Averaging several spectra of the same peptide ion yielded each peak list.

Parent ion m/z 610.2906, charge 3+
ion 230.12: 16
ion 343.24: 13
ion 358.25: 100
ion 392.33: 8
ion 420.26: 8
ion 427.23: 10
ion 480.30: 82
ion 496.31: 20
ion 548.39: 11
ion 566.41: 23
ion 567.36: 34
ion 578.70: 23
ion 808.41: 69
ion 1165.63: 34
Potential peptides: {"HGGDIIAPQSHDQDPNK": 0.90}
Mods: none; Chemical formula: C76H117N25O28; Matched intensity: 53%; Bonds covered: 4 of 16
Identified fragments:
- 358.25: y3
- 480.30: b5
- 1165.63: y10
- 548.39: b11-H2O++
- 427.23: y7++

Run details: Origin (species): Zea mays. Fragment ions were generated by HCD. Fragments were measured at unit resolution, so match them within 0.5 m/z.